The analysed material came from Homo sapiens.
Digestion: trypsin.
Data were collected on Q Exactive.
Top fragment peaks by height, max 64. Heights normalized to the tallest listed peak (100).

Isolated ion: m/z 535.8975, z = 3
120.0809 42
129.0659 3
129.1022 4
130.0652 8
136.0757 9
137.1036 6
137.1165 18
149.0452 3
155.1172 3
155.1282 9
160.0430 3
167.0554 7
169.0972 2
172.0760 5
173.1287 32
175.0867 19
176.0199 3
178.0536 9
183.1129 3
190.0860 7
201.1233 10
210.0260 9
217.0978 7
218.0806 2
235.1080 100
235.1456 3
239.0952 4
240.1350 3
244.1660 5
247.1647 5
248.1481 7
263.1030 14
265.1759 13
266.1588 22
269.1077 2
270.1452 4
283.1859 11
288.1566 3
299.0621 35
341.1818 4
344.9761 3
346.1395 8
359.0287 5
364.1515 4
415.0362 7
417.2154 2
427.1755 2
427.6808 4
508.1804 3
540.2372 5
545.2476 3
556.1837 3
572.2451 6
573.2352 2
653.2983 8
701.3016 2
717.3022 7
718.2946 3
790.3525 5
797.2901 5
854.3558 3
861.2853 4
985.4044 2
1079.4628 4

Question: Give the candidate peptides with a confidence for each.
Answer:
1. DFTVSAMHGDM[Oxidation]DQK[Label:13C(6)15N(2)], probability 99%

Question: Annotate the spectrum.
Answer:
* 120.08 = Imm-F
* 137.12 = y1-H2O
* 155.13 = y1
* 173.13 = int TV-CO
* 183.11 = int TV-H2O
* 201.12 = int TV
* 235.11 = a2
* 263.10 = b2
* 265.18 = y2-H2O
* 266.16 = y2-NH3
* 269.11 = int MH
* 270.15 = int TVS-H2O
* 283.19 = y2
* 288.16 = int TVS
* 346.14 = b3-H2O
* 364.15 = b3
* 427.18 = int SAMH
* 427.68 = y7++
* 540.24 = y10-CH4SO++
* 545.25 = y4
* 572.25 = y10++
* 653.30 = y6-CH4SO
* 717.30 = y6
* 854.36 = y7
* 985.40 = y8
* 1079.46 = y10-CH4SO

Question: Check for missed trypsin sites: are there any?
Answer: Missed cleavages: none.

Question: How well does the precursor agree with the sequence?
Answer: That is an error of +1.0 ppm, since the calculated m/z is 535.8970.

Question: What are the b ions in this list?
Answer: b2 and b3.